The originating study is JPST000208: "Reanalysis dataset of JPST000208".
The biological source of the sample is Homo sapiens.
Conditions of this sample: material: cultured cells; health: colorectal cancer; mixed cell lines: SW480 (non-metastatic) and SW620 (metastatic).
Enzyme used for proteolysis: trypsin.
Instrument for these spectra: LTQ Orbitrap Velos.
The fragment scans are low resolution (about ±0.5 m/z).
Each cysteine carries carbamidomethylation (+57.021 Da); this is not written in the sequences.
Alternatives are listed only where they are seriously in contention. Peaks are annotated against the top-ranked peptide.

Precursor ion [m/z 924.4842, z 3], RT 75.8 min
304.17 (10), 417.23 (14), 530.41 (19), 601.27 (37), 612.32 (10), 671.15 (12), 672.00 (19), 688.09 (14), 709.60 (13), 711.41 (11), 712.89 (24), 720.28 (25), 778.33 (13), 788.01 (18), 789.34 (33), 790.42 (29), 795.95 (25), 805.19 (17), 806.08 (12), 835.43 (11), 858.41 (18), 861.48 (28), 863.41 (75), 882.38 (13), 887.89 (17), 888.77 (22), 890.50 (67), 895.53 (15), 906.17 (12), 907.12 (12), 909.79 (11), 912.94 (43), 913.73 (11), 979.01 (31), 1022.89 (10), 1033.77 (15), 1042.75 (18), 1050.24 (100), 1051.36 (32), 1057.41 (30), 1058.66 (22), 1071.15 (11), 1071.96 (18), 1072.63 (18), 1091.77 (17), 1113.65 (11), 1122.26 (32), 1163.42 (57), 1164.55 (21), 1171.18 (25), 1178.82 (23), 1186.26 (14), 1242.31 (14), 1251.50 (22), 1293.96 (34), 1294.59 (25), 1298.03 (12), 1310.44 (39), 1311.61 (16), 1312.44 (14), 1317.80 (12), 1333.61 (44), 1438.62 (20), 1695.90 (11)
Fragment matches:
417.23	y3+
530.41	y4+
601.27	y5+
688.09	y6+
789.34	y7+
890.50	y8+
1050.24	y9+
1163.42	y10+
1310.44	y11+
1438.62	y12+
720.28	y12++
858.41	y14++
979.01	y16++
1071.96	y18++
1122.26	y19++
1186.26	y20++
1293.96	y22++
863.41	y22+++
1057.41	b10+
1333.61	b12+
805.19	b14++
861.48	b15++
1242.31	b22++
612.32	b6-H2O+
795.95	b14-H2O++
1042.75	b18++ or y17++
1051.36	y9+ 13C
1164.55	y10+ 13C
1311.61	y11+ 13C
Peptide call: AISEQTGKELLYKFICTTSAIQNR 90%
Mods: only the fixed ones
Calculated mass: 2770.4324 Da
Cleavages seen: 17 of 23
Protein's organism: Homo sapiens
Neutral mass: 2770.431 Da